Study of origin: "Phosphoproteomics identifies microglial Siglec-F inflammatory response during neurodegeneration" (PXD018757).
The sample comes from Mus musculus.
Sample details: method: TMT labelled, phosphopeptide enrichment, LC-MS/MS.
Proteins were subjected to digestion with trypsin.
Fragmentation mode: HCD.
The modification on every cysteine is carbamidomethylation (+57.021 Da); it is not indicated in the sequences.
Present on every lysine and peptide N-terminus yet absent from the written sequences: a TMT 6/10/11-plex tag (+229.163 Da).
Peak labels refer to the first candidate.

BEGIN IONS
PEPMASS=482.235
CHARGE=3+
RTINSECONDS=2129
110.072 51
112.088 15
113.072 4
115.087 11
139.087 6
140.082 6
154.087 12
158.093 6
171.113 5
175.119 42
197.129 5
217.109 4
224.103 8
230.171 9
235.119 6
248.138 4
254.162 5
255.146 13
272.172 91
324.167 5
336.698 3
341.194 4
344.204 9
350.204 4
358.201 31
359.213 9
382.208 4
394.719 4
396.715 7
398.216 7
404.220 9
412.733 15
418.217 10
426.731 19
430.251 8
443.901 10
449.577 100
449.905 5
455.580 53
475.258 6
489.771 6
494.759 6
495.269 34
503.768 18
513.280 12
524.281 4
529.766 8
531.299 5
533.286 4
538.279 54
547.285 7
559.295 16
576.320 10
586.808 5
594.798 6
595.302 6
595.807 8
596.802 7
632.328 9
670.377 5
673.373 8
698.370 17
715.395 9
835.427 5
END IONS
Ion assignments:
175.119,y1 +R
272.172,y2 +P
359.213,b1 +E
430.251,b2 +A
559.295,b3 +E
715.395,b4 +R
358.201,b4 2+
426.731,b5 2+ +H
475.258,b6 2+ +P
503.768,b7 2+ +G
158.093,y1-NH3
254.162,y2-H2O
255.146,y2-NH3
341.194,y3-H3PO4
398.216,y4-H3PO4
495.269,y5-H3PO4
248.138,y5-H3PO4 2+
632.328,y6-H3PO4
394.719,y7-H3PO4 2+
698.370,b4-NH3
835.427,b5-NH3
418.217,b5-NH3 2+
494.759,b7-H2O 2+
538.279,b8-H3PO4 2+
586.808,b9-H3PO4 2+
531.299,a3
449.577,prec-H3PO4 3+
235.119,int(HP)
110.072,imm(H)
112.088,imm(R-NH3)
230.171,whole tag
Candidates, best first:
1. EAERHPGS[Phospho]PR	very high
Molecular formula: C54[13C]4H95N19[15N]O21P
Calculated mass: 1443.6823 Da
Intensity explained: 69%
Bond coverage: 9 of 9
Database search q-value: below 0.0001
From protein: Janus kinase and microtubule-interacting protein 3 (Jakmip3, Q5DTN8)
Location: 255-264
Organism: Mus musculus
Precursor neutral mass: 1443.683 Da